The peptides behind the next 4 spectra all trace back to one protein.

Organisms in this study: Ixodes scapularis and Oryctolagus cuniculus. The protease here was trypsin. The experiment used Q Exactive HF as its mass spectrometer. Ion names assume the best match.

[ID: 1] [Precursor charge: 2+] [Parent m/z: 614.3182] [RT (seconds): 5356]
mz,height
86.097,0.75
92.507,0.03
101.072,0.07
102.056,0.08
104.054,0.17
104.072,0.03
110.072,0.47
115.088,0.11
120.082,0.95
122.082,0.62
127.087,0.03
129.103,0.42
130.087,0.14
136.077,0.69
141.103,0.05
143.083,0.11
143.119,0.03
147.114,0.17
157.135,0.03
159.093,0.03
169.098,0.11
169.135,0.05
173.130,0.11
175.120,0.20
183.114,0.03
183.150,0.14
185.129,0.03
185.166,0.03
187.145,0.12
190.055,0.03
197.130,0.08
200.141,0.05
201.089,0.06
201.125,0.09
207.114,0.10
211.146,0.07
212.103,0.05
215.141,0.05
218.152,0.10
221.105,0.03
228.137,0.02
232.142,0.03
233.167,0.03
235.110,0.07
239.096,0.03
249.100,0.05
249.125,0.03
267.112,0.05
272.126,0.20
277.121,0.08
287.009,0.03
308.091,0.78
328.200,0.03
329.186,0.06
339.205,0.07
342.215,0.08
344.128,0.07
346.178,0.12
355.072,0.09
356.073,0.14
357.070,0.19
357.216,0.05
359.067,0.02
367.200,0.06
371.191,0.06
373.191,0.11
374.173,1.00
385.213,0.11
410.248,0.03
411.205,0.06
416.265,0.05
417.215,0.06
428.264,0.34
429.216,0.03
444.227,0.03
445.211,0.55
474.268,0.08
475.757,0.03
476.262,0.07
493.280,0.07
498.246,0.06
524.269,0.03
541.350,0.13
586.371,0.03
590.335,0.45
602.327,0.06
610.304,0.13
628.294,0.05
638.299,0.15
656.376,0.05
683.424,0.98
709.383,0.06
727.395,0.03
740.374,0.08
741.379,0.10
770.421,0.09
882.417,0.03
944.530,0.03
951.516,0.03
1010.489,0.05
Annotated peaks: 147.114 [y1], 218.152 [y2], 493.280 [y4], 590.335 [y5], 727.395 [y6], 638.299 [b5], 882.417 [b7], 1010.489 [b8], 129.103 [y1-H2O], 130.087 [y1-NH3], 200.141 [y2-H2O], 201.125 [y2-NH3], 328.200 [y3-H2O], 329.186 [y3-NH3], 207.114 [b2-H2O], 197.130 [a2], 610.304 [a5], 373.191 [internal-PFQ], 444.227 [internal-PFQA], 86.097 [imm(L/I)], 101.072 [imm(Q)], 102.056 [imm(E)], 110.072 [imm(H)], 120.082 [imm(F)]
Best candidate: [Gln->pyro-Glu]-QLFEHPFQAK
Probability correct: 99%

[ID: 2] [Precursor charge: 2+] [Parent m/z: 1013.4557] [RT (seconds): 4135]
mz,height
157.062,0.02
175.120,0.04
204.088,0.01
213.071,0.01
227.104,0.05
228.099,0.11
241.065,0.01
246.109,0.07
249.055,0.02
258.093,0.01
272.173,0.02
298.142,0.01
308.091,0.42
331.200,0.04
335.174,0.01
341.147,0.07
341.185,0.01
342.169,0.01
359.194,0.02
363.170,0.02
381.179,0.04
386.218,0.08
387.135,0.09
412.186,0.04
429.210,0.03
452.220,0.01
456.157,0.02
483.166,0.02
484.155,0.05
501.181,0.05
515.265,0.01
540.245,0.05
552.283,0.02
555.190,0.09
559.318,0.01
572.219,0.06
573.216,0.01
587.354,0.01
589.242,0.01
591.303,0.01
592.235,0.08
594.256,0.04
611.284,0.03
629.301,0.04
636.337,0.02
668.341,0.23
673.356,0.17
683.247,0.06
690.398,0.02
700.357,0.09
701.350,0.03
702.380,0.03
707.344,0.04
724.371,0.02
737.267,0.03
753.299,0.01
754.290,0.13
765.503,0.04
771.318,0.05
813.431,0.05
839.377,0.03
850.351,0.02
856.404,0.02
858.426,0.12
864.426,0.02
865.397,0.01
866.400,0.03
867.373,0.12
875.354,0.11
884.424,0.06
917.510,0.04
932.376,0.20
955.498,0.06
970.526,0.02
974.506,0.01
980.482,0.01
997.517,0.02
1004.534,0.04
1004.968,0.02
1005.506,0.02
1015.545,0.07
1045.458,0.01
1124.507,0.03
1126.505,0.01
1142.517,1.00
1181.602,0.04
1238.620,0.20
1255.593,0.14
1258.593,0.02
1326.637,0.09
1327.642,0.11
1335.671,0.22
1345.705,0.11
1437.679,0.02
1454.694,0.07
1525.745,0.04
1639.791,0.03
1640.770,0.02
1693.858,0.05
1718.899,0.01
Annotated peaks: 175.120 [y1], 272.173 [y2], 592.235 [y4], 875.354 [y7], 932.376 [y8], 1045.458 [y9], 1142.517 [y10], 1255.593 [y11], 1326.637 [y12], 1454.694 [y13], 1525.745 [y14], 1639.791 [y15], 258.093 [b2], 387.135 [b3], 501.181 [b4], 572.219 [b5], 771.318 [b7], 1124.507 [y10-H2O], 1437.679 [y13-NH3], 483.166 [b4-H2O], 484.155 [b4-NH3], 555.190 [b5-NH3], 683.247 [b6-NH3], 753.299 [b7-H2O], 754.290 [b7-NH3], 866.400 [b8-H2O], 867.373 [b8-NH3], 227.104 [internal-PE], 341.147 [internal-PEN], 412.186 [internal-PENA], 540.245 [internal-PENAQ], 611.284 [internal-PENAQA], 1327.642 [y12 M+1]
Best candidate: C[Carbamidomethyl]PENAQALPLGPGEC[Carbamidomethyl]C[Carbamidomethyl]PR
Probability correct: 99%

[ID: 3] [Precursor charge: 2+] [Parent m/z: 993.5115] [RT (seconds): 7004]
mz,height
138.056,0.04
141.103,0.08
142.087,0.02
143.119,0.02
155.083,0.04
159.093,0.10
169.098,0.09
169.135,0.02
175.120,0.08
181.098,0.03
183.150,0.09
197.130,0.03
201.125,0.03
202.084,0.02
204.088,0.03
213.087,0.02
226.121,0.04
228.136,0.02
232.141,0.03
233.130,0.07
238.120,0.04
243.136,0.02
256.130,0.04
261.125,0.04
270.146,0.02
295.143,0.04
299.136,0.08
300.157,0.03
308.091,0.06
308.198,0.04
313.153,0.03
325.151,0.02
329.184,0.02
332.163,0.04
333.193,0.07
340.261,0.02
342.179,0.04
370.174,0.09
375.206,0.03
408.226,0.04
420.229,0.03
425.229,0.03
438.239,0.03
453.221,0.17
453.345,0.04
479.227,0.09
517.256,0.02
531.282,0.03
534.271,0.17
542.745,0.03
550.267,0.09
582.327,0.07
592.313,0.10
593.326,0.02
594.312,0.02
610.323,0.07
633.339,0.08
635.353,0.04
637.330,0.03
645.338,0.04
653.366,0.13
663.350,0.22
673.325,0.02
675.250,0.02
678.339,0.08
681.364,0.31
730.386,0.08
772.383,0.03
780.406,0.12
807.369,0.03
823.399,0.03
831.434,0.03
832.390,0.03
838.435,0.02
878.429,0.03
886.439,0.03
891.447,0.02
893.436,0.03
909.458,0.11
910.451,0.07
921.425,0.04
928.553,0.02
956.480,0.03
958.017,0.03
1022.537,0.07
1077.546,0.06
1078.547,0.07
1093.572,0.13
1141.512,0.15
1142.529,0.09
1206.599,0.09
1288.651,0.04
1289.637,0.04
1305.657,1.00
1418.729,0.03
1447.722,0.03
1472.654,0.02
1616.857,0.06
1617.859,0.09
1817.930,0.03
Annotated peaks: 333.193 [y2], 420.229 [y3], 534.271 [y4], 633.339 [y5], 780.406 [y6], 909.458 [y7], 1022.537 [y8], 1093.572 [y9], 1305.657 [y11], 1418.729 [y12], 1616.857 [y14], 1817.930 [y17], 169.098 [b2], 256.130 [b3], 313.153 [b4], 370.174 [b5], 681.364 [b8], 893.436 [b10], 1077.546 [b12], 1206.599 [b13], 891.447 [y7-H2O], 1288.651 [y11-NH3], 238.120 [b3-H2O], 295.143 [b4-H2O], 550.267 [b7-H2O], 663.350 [b8-H2O], 141.103 [a2], 228.136 [a3], 342.179 [a5], 653.366 [a8], 155.083 [internal-GP], 202.084 [internal-NS], 213.087 [internal-PD], 243.136 [internal-IE], 299.136 [internal-PSGG], 300.157 [internal-DAI], 673.325 [internal-PDAIEF], 159.093 [imm(W)], 1078.547 [b12 M+1], 1617.859 [y14 M+1]
Best candidate: APSGGPTLPDAIEFVNSWK
Probability correct: 99%

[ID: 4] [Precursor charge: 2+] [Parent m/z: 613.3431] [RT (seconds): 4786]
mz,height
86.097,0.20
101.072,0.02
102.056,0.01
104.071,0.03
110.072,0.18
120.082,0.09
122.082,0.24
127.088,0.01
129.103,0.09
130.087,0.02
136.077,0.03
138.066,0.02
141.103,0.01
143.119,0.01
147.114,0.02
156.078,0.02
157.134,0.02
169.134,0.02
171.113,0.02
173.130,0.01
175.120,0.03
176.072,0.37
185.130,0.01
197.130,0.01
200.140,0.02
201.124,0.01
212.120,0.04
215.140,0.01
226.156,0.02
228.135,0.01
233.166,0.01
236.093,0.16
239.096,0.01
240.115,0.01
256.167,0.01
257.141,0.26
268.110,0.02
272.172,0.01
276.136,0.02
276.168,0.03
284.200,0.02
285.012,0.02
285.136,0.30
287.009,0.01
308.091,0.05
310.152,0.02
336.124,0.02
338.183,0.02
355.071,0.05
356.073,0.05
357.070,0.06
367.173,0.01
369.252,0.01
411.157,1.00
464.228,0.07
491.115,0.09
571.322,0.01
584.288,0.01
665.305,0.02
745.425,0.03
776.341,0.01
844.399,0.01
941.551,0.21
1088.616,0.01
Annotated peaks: 175.120 [y1], 276.168 [y2], 745.425 [y7], 941.551 [y9], 1088.616 [y10], 285.136 [b2], 257.141 [a2], 228.135 [internal-GGI], 86.097 [imm(L/I)], 102.056 [imm(E)], 110.072 [imm(H)], 120.082 [imm(F)]
Best candidate: HFPVGGILETR
Probability correct: 99%
Looks chimeric with: LGLFQSNPGPGH/2 at m/z 612.32, with 156.078 [y1], 171.113 [b2], 284.200 [b3], 310.152 [y3], 367.173 [y4], 464.228 [y5], 665.305 [y7]

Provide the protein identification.
Hemolectin, putative (IscW_ISCW001097, B7P6X9, Ixodes scapularis).